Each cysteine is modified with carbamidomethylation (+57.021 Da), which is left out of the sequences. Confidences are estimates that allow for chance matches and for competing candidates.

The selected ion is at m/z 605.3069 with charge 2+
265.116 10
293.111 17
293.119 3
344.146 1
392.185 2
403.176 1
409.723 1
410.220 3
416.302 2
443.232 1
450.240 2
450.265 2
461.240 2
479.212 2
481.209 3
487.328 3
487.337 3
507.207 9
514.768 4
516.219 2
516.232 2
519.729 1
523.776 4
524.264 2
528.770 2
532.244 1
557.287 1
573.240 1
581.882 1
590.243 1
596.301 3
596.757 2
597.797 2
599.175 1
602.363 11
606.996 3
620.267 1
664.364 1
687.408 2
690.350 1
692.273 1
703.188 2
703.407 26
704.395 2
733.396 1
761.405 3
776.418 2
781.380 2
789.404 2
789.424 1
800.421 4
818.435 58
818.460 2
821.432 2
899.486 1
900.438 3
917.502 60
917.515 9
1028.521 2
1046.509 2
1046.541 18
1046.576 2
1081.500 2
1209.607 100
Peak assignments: 416.302 is y3 +LRK | 487.337 is y4 +A | 602.363 is y5 +D | 703.407 is y6 +T | 818.435 is y7 +D | 409.723 is y7++ | 917.502 is y8 +V | 1046.541 is y9 +E | 523.776 is y9++ | 293.111 is b2 +YE | 392.185 is b3 +V | 507.207 is b4 +D | 800.421 is y7-H2O | 899.486 is y8-H2O | 1028.521 is y9-H2O | 514.768 is y9-H2O++ | 590.243 is b5-H2O | 265.116 is a2 | 479.212 is a4 | 596.301 is p-H2O++ | 1209.607 is p | 344.146 is int(EVD)
Call: YEVDTDALRK
Estimated probability: 0.99
Chemical formula: C52H84N14O19 | Calculated mass: 1208.6037 Da | Explained intensity: 80% | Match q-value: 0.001 | Source protein: Protein translocase subunit SecD (secD, A0A258D2N8) | Location: 59-68 | Species: Caulobacter vibrioides | Neutral mass: 1208.599 Da | Termini: one end was not made by the enzyme

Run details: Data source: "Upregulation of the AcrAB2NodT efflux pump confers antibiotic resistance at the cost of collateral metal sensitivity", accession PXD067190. The sample analysed here came from Caulobacter vibrioides. The sample: material: whole cells (total protein fraction). Digestion protease: trypsin. The mass spectrometer was timsTOF Pro.